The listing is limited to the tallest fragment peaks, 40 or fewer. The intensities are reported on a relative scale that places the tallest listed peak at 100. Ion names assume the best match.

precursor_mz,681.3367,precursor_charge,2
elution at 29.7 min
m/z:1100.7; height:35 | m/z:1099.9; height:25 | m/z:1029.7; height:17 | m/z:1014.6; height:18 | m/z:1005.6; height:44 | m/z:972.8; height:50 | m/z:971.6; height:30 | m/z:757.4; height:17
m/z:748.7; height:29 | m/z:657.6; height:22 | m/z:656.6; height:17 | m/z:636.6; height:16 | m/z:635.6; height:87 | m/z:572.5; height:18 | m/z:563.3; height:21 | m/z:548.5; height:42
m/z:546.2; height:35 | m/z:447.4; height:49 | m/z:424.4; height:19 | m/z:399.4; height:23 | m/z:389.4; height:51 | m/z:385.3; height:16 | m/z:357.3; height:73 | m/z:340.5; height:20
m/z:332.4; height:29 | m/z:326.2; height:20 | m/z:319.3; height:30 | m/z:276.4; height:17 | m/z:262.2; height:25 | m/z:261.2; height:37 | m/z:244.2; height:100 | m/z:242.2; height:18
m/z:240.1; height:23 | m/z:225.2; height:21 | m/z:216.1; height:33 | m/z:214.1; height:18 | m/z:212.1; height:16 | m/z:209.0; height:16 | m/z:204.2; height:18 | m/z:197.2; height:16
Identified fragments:
319.3	y3
447.4	y4
548.5	y5
635.6	y6
748.7	y7
1005.6	y9
244.2	b2
357.3	b3
1100.7	b10
340.5	b3-17
216.1	a2
636.6	y6 13C
Interpretation: NELQELSTQGSR
Estimated confidence: 99%
Chemical formula: C54H92N18O23; Monoisotopic mass: 1360.6583 Da; Precursor mass error: +0.4 ppm; Intensity explained: 46%; Backbone bonds with an ion: 8 of 11; Species: Mus musculus; Neutral mass: 1360.659 Da; Peptide ends: one end was not made by the enzyme

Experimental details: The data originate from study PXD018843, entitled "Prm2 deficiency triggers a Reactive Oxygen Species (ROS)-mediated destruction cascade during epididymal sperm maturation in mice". Taxonomy: Mus musculus. Digest: trypsin. Fragmentation: CID; instrument: LTQ Orbitrap Elite. Fragment tolerance: 0.5 m/z.